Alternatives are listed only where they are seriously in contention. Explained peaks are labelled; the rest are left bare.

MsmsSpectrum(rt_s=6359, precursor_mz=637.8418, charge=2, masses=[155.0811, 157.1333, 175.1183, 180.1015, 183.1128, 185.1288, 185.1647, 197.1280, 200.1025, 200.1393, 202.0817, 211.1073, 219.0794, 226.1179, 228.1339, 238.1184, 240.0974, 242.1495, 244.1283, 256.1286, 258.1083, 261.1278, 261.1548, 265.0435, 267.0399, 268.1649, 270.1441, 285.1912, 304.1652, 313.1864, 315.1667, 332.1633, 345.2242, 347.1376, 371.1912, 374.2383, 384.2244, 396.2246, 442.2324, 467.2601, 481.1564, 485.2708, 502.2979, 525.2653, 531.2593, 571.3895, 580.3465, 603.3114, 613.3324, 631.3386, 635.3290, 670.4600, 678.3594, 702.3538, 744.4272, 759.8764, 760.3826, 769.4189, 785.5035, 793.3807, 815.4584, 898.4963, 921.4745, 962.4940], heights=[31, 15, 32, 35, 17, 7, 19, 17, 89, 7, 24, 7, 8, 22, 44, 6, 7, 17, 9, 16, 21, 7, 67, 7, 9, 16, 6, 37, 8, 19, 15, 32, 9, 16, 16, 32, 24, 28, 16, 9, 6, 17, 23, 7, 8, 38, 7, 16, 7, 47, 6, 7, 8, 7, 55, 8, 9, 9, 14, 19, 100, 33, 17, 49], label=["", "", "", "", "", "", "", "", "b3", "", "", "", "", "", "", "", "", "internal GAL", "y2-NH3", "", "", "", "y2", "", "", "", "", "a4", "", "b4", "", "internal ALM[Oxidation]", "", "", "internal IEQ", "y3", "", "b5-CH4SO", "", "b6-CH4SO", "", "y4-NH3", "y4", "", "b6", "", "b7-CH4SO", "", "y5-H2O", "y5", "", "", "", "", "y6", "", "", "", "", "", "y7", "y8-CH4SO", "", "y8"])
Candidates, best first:
1. AGALM[Oxidation]AIEQINK | confident
Monoisotopic mass: 1273.6700 Da; Mass error: -0.8 ppm; Matched intensity: 52%; Bonds covered: 8 of 11; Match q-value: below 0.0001; From protein: Leucine-, isoleucine-, valine-, threonine-, and alanine-binding protein (braC, P21175); Location: 51-62; Measured neutral mass: 1273.669 Da; Residues the ladder does not order: A1-A3, N11-K12

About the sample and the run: Species: Pseudomonas aeruginosa PAO1. Conditions of this sample: material: cells; medium: M9 minimal medium; time: 16 h (mid-log phase). The peptides result from digestion with trypsin. Acquisition instrument: Q Exactive.